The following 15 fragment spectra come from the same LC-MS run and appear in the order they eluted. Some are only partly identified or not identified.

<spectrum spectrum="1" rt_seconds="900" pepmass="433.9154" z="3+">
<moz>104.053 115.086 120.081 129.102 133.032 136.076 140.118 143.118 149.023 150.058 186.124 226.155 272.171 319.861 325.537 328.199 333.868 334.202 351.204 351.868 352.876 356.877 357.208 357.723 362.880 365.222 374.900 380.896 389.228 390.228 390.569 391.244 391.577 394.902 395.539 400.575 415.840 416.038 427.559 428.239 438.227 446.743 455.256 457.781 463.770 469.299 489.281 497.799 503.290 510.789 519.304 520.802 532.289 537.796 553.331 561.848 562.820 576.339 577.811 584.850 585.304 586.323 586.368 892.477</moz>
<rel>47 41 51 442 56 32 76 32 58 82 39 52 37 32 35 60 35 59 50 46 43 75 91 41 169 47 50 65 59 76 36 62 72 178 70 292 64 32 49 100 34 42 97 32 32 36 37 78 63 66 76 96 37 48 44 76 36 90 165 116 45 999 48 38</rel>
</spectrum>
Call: KPNRERQKLM
Reliability: almost certain, 99%
Modified residues: none
Fragment matches: imm(M) (104.053), y1 (150.058), b2 (226.155), y3 (391.244), p-NH3^3 (428.239), b7-NH3^2 (446.743), b7^2 (455.256), b8-NH3^2 (510.789), y4 (519.304), y8^2 (537.796), y9-NH3^2 (577.811), y9^2 (586.323), b7-NH3 (892.477)

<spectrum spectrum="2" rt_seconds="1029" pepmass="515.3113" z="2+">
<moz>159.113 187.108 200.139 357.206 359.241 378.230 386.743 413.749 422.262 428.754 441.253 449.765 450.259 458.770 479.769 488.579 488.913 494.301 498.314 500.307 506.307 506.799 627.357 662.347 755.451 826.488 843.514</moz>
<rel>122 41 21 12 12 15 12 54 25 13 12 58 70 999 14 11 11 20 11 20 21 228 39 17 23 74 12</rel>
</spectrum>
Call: SVAKERARL
Reliability: almost certain, 99%
Modified residues: none | Protein: Prelamin-A/C (LMNA, P02545)
Fragment matches: a2 (159.113), b2 (187.108), y3 (359.241), y6-NH3^2 (378.230), y6^2 (386.743), y7-NH3^2 (413.749), y7^2 (422.262), b8-NH3^2 (441.253), b8^2 (449.765), y4-NH3 (498.314), p-H2O^2 (506.307), p-NH3^2 (506.799), y5-NH3 (627.357), y6-NH3 (755.451), y7-NH3 (826.488), y7 (843.514)

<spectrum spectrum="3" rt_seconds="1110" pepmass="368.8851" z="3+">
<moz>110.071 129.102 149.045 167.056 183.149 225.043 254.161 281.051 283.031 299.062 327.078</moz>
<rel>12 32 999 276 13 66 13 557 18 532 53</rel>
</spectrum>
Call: KPIETKNKF
Reliability: about even, 60%
Fragment matches: no ion series assigned

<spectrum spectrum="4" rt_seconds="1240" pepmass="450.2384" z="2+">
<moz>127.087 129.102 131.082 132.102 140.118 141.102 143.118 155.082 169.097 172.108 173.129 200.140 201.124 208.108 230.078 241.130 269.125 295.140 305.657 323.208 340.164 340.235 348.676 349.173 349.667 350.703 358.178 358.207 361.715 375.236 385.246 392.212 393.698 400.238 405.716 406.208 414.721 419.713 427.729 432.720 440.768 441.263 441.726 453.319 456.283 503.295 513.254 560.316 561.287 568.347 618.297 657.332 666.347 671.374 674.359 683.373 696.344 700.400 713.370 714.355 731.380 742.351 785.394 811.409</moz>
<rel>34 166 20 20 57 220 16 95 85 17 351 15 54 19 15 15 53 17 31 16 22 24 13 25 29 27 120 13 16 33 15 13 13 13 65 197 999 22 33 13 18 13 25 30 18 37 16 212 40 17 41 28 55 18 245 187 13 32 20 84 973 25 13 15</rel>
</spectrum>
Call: APGNGQRSL
Reliability: almost certain, 99%
Modified residues: none | Protein: B-cell CLL/lymphoma 9-like protein (BCL9L, Q86UU0)
Fragment matches: internal PG-CO (127.087), y1 (132.102), a2 (141.102), internal PG (155.082), b2 (169.097), y2-H2O (201.124), b3-H2O (208.108), internal PGN (269.125), b4 (340.164), y3-NH3 (358.207), y3 (375.236), y8-H2O^2 (405.716), y8-NH3^2 (406.208), y8^2 (414.721), p-NH3^2 (441.726), y4 (503.295), y5 (560.316), y6-NH3 (657.332), y6 (674.359), y7-H2O (713.370), y7-NH3 (714.355), y7 (731.380), y8-NH3 (811.409)

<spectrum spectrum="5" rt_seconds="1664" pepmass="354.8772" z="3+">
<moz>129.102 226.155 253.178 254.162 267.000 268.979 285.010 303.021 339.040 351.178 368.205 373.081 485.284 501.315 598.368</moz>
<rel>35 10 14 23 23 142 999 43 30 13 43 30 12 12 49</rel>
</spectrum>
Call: RPNPPVRNL
Reliability: highly likely, 90%
Modified residues: none | Protein: Dihydropyrimidinase-related protein 3 (DPYSL3, Q14195)
Fragment matches: b2 (254.162), b3-NH3 (351.178), b3 (368.205), y4 (501.315), y5 (598.368)

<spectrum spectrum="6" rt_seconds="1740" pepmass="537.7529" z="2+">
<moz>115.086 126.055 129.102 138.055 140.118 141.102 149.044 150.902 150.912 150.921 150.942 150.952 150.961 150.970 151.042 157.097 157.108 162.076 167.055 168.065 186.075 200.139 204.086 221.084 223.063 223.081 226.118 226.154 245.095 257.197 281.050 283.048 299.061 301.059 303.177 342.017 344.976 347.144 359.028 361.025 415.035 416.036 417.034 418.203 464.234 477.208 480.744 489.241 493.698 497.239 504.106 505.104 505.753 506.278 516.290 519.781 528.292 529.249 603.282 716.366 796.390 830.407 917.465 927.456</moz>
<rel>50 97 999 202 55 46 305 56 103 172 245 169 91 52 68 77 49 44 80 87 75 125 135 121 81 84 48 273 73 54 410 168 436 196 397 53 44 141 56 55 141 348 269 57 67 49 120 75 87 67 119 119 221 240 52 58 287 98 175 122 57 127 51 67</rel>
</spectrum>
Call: M[+15.9949]PNLNADQR
Reliability: highly likely, 90%
Modified residues: oxidation on M1 | Protein: Immunoglobulin G-binding protein A (spa, P38507)
Fragment matches: y1-H2O (157.108), b2 (245.095), y2 (303.177), y3 (418.203), y8^2 (464.234), y4 (489.241), p-CH4SO^2 (505.753), y5 (603.282), y6 (716.366), y7 (830.407), y8 (927.456)

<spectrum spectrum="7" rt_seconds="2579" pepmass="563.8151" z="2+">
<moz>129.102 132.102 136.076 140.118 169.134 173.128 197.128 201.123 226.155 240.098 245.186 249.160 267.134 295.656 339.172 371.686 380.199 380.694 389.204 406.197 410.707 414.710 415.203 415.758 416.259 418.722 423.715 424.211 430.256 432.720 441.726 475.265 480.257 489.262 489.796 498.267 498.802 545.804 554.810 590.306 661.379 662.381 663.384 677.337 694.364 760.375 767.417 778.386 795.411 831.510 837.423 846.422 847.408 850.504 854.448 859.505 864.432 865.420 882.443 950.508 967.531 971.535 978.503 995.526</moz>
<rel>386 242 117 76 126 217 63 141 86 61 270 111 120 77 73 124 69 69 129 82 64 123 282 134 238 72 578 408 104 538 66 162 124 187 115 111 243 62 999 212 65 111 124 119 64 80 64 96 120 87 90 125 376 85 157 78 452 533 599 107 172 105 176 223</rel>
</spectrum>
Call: QPRPQSTSLL
Reliability: highly likely, 90%
Modified residues: none | Protein: E3 ubiquitin-protein ligase RNF31 (RNF31, Q96EP0)
Fragment matches: y1 (132.102), internal SL-CO (173.128), internal SL (201.123), y2 (245.186), b5-NH3^2 (295.656), b6-NH3^2 (339.172), b7-H2O^2 (389.204), b8-H2O^2 (432.720), b8^2 (441.726), b9-H2O^2 (489.262), b9^2 (498.267), p-H2O^2 (554.810), b5-NH3 (590.306), b6-NH3 (677.337), b6 (694.364), a7 (767.417), b7-NH3 (778.386), b7 (795.411), a8 (854.448), b8-H2O (864.432), b8-NH3 (865.420), b8 (882.443), a9 (967.531), b9-NH3 (978.503), b9 (995.526)

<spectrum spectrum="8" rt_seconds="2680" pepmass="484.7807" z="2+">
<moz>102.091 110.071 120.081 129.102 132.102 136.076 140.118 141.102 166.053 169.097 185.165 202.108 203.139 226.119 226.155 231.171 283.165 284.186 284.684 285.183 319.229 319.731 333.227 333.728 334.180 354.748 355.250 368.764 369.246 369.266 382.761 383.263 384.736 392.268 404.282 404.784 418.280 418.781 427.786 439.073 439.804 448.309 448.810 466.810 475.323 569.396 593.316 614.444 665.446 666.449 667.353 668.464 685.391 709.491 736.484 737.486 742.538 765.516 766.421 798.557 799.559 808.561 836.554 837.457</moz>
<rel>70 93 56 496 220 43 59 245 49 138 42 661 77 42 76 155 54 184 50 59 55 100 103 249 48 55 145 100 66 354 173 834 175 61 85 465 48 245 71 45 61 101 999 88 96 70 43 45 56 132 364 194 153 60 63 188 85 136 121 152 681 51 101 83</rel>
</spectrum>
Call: RPVAQDVAL
Reliability: highly likely, 90%
Modified residues: none | Protein: Protein FAM234A (FAM234A, Q9H0X4)
Fragment matches: y1 (132.102), y2 (203.139), b6^2 (334.180), b6 (667.353), b7 (766.421), b8 (837.457)

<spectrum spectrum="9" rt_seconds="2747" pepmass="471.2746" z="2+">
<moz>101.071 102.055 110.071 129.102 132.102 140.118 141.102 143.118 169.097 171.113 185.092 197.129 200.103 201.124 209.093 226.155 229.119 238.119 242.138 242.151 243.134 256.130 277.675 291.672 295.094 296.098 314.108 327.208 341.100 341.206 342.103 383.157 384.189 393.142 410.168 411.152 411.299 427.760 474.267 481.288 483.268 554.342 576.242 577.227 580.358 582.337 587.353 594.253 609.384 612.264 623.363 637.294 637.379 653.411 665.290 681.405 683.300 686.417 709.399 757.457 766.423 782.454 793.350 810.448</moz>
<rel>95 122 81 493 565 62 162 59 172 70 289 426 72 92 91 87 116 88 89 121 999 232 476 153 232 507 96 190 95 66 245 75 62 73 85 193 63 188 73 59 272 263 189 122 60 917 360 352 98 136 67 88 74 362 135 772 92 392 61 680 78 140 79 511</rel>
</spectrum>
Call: TPRQVVEL
Reliability: almost certain, 98%
Modified residues: none | Protein: Versican core protein (VCAN, P13611)
Fragment matches: imm(Q) (101.071), imm(E) (102.055), y1 (132.102), a2 (171.113), b4^2 (242.138), y2-H2O (243.134), b5^2 (291.672), b6^2 (341.206), internal PRQV (481.288), b4 (483.268), a5 (554.342), internal PRQVV (580.358), b5 (582.337), a6 (653.411), b6 (681.405), internal PRQVVE (709.399), a7 (782.454), b7 (810.448)

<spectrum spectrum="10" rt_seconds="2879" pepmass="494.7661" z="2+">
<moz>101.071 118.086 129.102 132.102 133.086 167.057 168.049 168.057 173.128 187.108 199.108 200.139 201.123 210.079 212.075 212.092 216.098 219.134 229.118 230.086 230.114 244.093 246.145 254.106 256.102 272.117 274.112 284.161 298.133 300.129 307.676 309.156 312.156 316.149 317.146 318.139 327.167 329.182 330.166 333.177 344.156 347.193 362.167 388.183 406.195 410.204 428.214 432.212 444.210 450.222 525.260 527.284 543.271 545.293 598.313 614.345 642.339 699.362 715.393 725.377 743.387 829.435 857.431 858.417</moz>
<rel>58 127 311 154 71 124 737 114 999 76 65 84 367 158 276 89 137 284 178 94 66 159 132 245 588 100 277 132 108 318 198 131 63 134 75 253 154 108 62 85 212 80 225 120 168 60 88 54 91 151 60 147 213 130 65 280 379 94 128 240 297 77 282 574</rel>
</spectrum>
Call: GPRMTVTNL
Reliability: almost certain, 99%
Modified residues: none | Protein: Leiomodin-1 (LMOD1, P29536)
Fragment matches: y1 (132.102), y2-NH3 (229.118), y2 (246.145), y3-H2O (329.182), y3-NH3 (330.166), y3 (347.193), b5-H2O (525.260), b5 (543.271), a6 (614.345), b6 (642.339), a7 (715.393), b7-H2O (725.377), b7 (743.387), a8 (829.435), b8 (857.431)

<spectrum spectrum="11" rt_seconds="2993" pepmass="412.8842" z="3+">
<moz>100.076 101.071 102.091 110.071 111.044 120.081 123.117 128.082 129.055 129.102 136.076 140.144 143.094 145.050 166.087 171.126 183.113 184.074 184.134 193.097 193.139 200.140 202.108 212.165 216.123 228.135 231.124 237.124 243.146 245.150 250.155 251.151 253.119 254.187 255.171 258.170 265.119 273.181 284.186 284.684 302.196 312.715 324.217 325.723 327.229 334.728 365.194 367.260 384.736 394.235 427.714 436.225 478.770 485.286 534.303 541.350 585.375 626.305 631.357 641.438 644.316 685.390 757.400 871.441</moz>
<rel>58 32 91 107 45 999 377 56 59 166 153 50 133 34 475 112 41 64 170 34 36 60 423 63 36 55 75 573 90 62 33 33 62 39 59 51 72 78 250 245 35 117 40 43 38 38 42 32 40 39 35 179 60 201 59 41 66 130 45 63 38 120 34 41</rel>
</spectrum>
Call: TYNKHINISF
Reliability: almost certain, 99%
Modified residues: none | Protein: THAP domain-containing protein 2 (THAP2, Q9H0W7)
Fragment matches: imm(H) (110.071), imm(F) (120.081), imm(Y) (136.076), y1 (166.087), internal IN-CO (200.140), internal IN (228.135), a2 (237.124), internal NK (243.146), internal HI (251.151), y2 (253.119), b2 (265.119), internal HIN (365.194), b7-NH3^2 (427.714), b7^2 (436.225), b5-H2O (626.305), b5 (644.316), b6 (757.400), b7 (871.441)

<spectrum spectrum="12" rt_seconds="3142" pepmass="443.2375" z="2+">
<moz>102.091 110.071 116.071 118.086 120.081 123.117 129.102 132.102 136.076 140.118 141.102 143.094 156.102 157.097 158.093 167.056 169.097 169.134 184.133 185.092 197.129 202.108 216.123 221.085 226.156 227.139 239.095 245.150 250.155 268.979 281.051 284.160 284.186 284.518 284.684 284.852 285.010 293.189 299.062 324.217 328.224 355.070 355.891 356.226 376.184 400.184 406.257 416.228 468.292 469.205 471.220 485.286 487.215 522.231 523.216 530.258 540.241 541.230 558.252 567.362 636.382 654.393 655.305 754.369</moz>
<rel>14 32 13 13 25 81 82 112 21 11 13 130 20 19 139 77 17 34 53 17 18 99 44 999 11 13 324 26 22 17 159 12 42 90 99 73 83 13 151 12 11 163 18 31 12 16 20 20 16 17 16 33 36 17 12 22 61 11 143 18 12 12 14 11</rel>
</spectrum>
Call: SPSSQAPVL
Reliability: highly likely, 90%
Modified residues: none | Protein: Mucin-16 (MUC16, Q8WXI7)
Fragment matches: y1 (132.102), a2 (157.097), b2 (185.092), y3 (328.224), b5-H2O (469.205), b5 (487.215), a6 (530.258), b6-H2O (540.241), b6-NH3 (541.230), b6 (558.252), b7 (655.305), b8 (754.369)

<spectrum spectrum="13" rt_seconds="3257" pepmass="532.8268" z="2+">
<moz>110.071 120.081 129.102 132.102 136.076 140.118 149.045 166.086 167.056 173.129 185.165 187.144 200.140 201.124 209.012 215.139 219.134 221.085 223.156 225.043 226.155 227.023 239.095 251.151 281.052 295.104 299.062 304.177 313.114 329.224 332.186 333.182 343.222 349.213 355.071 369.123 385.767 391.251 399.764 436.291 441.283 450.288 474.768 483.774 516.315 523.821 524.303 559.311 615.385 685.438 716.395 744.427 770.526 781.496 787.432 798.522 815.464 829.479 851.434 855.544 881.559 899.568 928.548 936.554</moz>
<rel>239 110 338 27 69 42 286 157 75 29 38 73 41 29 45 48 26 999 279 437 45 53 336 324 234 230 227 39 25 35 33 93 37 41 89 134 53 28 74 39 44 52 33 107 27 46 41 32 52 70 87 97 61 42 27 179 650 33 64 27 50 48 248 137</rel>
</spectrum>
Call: KSIRTVLTF
Reliability: highly likely, 85%
Modified residues: none
Fragment matches: imm(F) (120.081), y1 (166.086), b6^2 (343.222), b7-NH3^2 (391.251), b7^2 (399.764), b8-H2O^2 (441.283), b8^2 (450.288), p-H2O^2 (523.821), b6 (685.438), a7 (770.526), b7-NH3 (781.496), b7 (798.522), b8-H2O (881.559), b8 (899.568), y8 (936.554)
Probably mixed in: HLAEVLERV/2 at m/z 533.31, with b2 (251.151), y4 (516.315), y5 (615.385), y6 (744.427), y7 (815.464), y8 (928.548)

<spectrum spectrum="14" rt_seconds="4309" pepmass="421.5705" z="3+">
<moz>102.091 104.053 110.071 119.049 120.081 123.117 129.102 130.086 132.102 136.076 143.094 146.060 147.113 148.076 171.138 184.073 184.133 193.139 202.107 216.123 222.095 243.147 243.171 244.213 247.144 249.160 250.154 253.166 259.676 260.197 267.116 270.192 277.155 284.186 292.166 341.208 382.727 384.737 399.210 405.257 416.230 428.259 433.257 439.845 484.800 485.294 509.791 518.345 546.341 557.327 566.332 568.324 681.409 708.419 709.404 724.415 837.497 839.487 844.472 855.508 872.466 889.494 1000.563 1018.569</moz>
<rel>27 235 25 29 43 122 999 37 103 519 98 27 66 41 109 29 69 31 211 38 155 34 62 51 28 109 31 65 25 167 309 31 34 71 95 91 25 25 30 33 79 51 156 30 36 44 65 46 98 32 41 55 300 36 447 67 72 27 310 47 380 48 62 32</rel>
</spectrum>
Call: MYIRYLYKL
Reliability: almost certain, 99%
Modified residues: none
Fragment matches: imm(M) (104.053), y1 (132.102), imm(Y) (136.076), y2-NH3 (243.171), y2 (260.197), a2 (267.116), y6^2 (428.259), internal YIR (433.257), y7^2 (484.800), internal IRYL (546.341), y8^2 (566.332), y6 (855.508)

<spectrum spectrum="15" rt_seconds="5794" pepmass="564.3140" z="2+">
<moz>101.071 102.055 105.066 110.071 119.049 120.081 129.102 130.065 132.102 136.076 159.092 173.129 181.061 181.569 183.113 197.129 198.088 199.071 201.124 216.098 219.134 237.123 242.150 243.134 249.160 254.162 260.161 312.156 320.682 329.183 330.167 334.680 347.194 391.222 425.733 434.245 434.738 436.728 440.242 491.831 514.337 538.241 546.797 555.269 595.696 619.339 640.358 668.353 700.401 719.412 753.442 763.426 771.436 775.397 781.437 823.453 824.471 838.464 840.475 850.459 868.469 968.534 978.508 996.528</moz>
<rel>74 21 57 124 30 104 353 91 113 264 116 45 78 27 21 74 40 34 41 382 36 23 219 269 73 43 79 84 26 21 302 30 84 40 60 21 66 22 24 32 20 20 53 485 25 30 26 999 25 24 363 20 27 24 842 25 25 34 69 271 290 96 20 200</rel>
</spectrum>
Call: RPWDLISQL
Reliability: almost certain, 99%
Modified residues: none | Protein: Junctional cadherin 5-associated protein (JCAD, Q9P266)
Fragment matches: imm(Q) (101.071), y1 (132.102), imm(W) (159.092), internal IS-CO (173.129), internal IS-H2O (183.113), internal SQ-H2O (198.088), internal IS (201.124), internal SQ (216.098), y2-H2O (242.150), y2-NH3 (243.134), b2 (254.162), y2 (260.161), y3-H2O (329.183), y3-NH3 (330.167), b5^2 (334.680), y3 (347.194), b6^2 (391.222), b7-H2O^2 (425.733), b7^2 (434.738), b3 (440.242), b4-NH3 (538.241), b4 (555.269), a5 (640.358), b5 (668.353), a6 (753.442), b6-H2O (763.426), b6 (781.437), a7 (840.475), b7-H2O (850.459), b7 (868.469), a8 (968.534), b8 (996.528)

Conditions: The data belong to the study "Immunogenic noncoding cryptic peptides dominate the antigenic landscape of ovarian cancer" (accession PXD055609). This one is from Homo sapiens. The study asks whether HLA class I presents immunogenic cryptic peptides from noncoding genomic regions in ovarian cancer. HLA-I immunopeptidomics combined with RNA sequencing was applied to five metastatic ovarian tumors, and prioritized cryptic peptides were tested for stimulation of autologous CD8+ T cells. Recorded for this sample: clinical group: metastatic ovarian cancer; extract: HLA class I immunopeptidome. Digestion protocol: none (no protease). The mass spectrometer used was Orbitrap Eclipse, with HCD as the fragmentation method.